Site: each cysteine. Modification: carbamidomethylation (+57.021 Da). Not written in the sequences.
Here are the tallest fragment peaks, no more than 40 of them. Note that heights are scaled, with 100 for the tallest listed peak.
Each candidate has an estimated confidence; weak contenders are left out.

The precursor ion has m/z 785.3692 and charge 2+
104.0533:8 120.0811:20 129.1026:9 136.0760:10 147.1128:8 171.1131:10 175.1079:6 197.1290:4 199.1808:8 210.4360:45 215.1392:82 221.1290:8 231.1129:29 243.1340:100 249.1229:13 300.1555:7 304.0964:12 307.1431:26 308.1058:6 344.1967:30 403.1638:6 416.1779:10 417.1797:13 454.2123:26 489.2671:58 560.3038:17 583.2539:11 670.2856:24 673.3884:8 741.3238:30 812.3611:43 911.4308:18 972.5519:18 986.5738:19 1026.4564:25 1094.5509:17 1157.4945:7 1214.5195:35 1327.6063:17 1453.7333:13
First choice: IEIGMDVAASEFCK
Certainty: 0.99
PTMs: only the fixed ones
Formula: C67H108N16O23S2
Calculated mass: 1568.7215 Da
Precursor error: +1.5 ppm
Cleavages seen: 12 of 13
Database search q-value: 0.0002
Peak labels:
104.0533 8 immonium M
120.0811 20 immonium F
129.1026 9 y1-H2O
136.0760 10 none
147.1128 8 y1
171.1131 10 internal IG
175.1079 6 none
197.1290 4 none
199.1808 8 none
210.4360 45 none
215.1392 82 a2
221.1290 8 none
231.1129 29 none
243.1340 100 b2
249.1229 13 none
300.1555 7 internal EIG
304.0964 12 internal GMD
307.1431 26 y2
308.1058 6 internal FC
344.1967 30 none
403.1638 6 internal GMDV
416.1779 10 none
417.1797 13 internal IGMD
454.2123 26 y3
489.2671 58 none
560.3038 17 none
583.2539 11 y4
670.2856 24 y5
673.3884 8 none
741.3238 30 y6
812.3611 43 y7
911.4308 18 y8
972.5519 18 none
986.5738 19 none
1026.4564 25 y9
1094.5509 17 none
1157.4945 7 y10
1214.5195 35 y11
1327.6063 17 y12
1453.7333 13 none

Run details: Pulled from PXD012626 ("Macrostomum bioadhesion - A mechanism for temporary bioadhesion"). This sample is of Macrostomum lignano origin. Sample conditions: strain: DV1; material: tail tissue; extract: deglycosylated. Protease: trypsin. Instrument and fragmentation method: Q Exactive, HCD.